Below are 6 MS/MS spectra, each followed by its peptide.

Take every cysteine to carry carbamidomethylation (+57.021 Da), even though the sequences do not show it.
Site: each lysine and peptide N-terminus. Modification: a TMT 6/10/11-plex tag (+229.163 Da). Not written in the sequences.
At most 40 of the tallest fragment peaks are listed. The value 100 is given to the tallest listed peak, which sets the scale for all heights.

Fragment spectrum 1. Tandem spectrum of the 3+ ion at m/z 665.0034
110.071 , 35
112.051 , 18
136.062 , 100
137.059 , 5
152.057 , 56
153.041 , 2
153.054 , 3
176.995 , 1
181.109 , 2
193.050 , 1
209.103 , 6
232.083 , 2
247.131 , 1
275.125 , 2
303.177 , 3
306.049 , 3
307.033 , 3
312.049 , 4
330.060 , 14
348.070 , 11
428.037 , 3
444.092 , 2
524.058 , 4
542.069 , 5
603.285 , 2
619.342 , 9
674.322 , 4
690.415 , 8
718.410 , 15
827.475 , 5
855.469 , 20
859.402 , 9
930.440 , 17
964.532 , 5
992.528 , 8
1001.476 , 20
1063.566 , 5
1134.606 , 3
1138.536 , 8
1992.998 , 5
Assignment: FGQGVHHAAGQAGNEAGR 99%
Explained intensity: 42%
Source protein: Suprabasin (SBSN, Q6UWP8)
Explained peaks: y3 = 303.18, y6 = 603.29, y7 = 674.32, y9 = 859.40, y10 = 930.44, y11 = 1001.48, y12 = 1138.54, b4 = 619.34, b5 = 718.41, b6 = 855.47, b7 = 992.53, b8 = 1063.57, b9 = 1134.61, a5 = 690.42, a6 = 827.48, a7 = 964.53, precursor = 1993.00, imm H = 110.07

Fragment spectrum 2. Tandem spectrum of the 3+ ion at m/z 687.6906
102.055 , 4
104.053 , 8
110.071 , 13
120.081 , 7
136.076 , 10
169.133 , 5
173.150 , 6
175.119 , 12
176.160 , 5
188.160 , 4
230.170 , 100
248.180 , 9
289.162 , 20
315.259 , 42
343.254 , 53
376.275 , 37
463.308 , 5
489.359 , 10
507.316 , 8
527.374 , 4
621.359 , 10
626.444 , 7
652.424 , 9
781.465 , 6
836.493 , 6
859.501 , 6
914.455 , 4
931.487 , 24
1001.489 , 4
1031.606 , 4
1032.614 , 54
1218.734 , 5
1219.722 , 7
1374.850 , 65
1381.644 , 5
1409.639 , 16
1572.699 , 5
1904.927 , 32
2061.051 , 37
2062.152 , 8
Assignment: GMLREDSMMEYLK 90%
Explained intensity: 41%
Source protein: Radixin (RDX, P35241)
Position in protein: 181-193
Explained peaks: y1 = 376.28, y2 = 489.36, y3 = 652.42, y4 = 781.47, b6 = 931.49, b10 = 1409.64, b11 = 1572.70, b6-NH3 = 914.46, b7-NH3 = 1001.49, a10 = 1381.64, precursor = 2061.05, imm E = 102.06, imm M = 104.05, imm Y = 136.08, tag ion = 230.17

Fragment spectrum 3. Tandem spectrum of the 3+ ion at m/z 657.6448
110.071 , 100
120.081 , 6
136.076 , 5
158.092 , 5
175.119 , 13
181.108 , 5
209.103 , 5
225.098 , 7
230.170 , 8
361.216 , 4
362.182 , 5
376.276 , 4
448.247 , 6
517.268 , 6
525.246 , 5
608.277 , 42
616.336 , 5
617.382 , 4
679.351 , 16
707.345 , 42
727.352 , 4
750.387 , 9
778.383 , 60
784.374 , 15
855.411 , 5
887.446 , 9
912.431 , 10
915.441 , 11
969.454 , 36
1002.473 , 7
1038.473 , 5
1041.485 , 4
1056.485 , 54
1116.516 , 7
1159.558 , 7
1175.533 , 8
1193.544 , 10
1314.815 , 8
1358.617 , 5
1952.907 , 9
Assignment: MSCVAHSGGAGGGAYGFR 99%
Explained intensity: 93%
Source protein: Keratin, type II cytoskeletal 3 (KRT3, P12035)
Position in protein: 29-46
Explained peaks: y1 = 175.12, y7 = 727.35, y8 = 784.37, y9 = 855.41, y10 = 912.43, y11 = 969.45, y12 = 1056.49, y13 = 1193.54, b1 = 361.22, b2 = 448.25, b3 = 608.28, b4 = 707.35, b5 = 778.38, b6 = 915.44, b7 = 1002.47, b9 = 1116.52, b13 = 1358.62, y1-NH3 = 158.09, y3-NH3 = 362.18, y4-NH3 = 525.25, y12-H2O = 1038.47, y13-H2O = 1175.53, b8-H2O = 1041.49, a4 = 679.35, a5 = 750.39, a6 = 887.45, AH-CO internal = 181.11, AH internal = 209.10, HS internal = 225.10, imm H = 110.07, imm F = 120.08, imm Y = 136.08, tag ion = 230.17

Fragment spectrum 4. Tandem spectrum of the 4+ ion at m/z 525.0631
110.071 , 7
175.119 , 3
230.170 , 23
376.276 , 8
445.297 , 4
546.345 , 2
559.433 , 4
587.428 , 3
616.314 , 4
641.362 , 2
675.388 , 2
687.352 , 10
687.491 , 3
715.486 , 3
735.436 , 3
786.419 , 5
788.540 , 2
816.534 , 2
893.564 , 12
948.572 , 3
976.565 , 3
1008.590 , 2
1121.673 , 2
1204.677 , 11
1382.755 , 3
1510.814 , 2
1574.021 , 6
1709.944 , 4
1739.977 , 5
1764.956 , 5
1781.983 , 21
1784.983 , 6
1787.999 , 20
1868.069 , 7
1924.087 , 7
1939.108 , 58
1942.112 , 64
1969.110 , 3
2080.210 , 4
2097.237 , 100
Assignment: KQTCLDCKK 90%
Explained intensity: 43%
Source protein: E3 ubiquitin-protein ligase rififylin (RFFL, Q8WZ73)
Position in protein: 60-68
Explained peaks: y1 = 376.28, y3 = 893.56, y4 = 1008.59, y5 = 1121.67, y6(2+) = 641.36, y7 = 1382.76, y8 = 1510.81, b1 = 587.43, b2 = 715.49, b3 = 816.53, b4 = 976.57, b6 = 1204.68, a1 = 559.43, a2 = 687.49, a3 = 788.54, a4 = 948.57, precursor = 2097.24, tag ion = 230.17

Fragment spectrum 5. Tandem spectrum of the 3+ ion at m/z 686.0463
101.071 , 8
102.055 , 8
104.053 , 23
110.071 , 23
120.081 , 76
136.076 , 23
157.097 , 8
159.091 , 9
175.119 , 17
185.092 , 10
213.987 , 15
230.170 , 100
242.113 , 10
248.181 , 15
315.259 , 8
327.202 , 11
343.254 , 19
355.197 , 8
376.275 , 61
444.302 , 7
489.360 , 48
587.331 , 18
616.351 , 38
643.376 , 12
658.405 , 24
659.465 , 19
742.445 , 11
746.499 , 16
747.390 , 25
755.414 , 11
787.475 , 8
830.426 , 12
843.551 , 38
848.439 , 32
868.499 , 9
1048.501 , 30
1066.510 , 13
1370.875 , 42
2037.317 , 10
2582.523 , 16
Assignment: ITGDMTMSFPSGIIK 99%
Explained intensity: 67%
Source protein: F-BAR domain only protein 2 (FCHO2, Q0JRZ9)
Position in protein: 569-583
Explained peaks: y1 = 376.28, y2 = 489.36, y4 = 659.47, y5 = 746.50, y6 = 843.55, b1 = 343.25, b2 = 444.30, b4 = 616.35, b5 = 747.39, b6 = 848.44, b8 = 1066.51, b6-H2O = 830.43, b8-H2O = 1048.50, a1 = 315.26, PS-CO internal = 157.10, PS internal = 185.09, PSG internal = 242.11, PSGI internal = 355.20, imm M = 104.05, imm F = 120.08, tag ion = 230.17

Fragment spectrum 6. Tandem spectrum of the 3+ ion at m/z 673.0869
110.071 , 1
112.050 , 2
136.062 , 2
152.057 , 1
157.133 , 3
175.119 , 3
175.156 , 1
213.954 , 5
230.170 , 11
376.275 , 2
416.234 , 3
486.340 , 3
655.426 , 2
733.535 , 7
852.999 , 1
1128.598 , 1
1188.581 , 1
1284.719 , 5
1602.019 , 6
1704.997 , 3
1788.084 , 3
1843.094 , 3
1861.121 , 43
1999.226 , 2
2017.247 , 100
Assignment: ADIKGPEDKK 90%
Explained intensity: 62%
Source protein: ATP synthase F(1) complex subunit gamma, mitochondrial (ATP5F1C, P36542)
Position in protein: 80-89
Explained peaks: y1 = 376.28, y2 = 733.54, y8 = 1602.02, b2 = 416.23, b8 = 1284.72, precursor = 2017.25, tag ion = 230.17

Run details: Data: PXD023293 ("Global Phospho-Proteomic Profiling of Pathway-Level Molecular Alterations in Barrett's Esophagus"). Material from Homo sapiens was analysed. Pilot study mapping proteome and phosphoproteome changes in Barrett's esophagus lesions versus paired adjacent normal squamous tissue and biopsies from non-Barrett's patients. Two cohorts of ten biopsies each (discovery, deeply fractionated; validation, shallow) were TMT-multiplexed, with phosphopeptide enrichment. The proteins were cleaved with trypsin. The instrument used was Q Exactive HF-X. Fragments with a clear isotope pattern were recalculated as singly charged ions.